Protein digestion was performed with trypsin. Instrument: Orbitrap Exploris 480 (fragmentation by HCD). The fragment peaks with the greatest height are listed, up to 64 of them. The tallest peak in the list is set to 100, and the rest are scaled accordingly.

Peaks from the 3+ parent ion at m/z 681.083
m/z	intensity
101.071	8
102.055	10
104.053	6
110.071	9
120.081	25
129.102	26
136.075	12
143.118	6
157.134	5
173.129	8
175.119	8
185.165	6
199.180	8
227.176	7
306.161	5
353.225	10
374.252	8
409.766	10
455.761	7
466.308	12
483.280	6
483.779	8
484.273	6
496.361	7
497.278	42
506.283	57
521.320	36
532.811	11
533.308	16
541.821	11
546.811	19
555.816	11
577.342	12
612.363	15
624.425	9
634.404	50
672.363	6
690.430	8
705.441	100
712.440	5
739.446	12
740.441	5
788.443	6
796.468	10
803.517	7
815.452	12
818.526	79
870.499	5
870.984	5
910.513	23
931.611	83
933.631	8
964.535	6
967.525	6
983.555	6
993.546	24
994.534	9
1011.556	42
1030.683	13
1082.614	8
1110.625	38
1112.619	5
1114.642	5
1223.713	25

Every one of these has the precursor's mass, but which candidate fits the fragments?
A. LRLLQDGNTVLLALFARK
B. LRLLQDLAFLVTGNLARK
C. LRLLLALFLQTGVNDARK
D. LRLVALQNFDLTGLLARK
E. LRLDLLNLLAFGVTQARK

Select A (LRLLQDGNTVLLALFARK). b and y ions matched: 22 for A, 4 for B, 2 for C, 1 for D and 1 for E.

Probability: 99%
Labelled peaks: 705.441 [y6]; 931.611 [y8]; 818.526 [y7]; 506.283 [b9(2+)]; 634.404 [y5]; 1011.556 [b9]; 497.278 [b9-H2O(2+)]; 1110.625 [b10]; 521.320 [y4]; 129.102 [y1-H2O]; 120.081 [imm(F)]; 1223.713 [b11]; 993.546 [b9-H2O]; 910.513 [b8]; 546.811 [b10-H2O(2+)]; 612.363 [b11(2+)]; 1030.683 [y9]; 739.446 [b6]; 466.308 [y8(2+)]; 555.816 [b10(2+)]; 796.468 [b7]; 409.766 [y7(2+)]; 353.225 [y6(2+)]; 994.534 [b9-NH3]; 624.425 [b5]; 199.180 [int LL-CO]; 101.071 [imm(Q)]; 374.252 [y3]; 455.761 [b8(2+)]; 496.361 [b4]; 227.176 [int LL]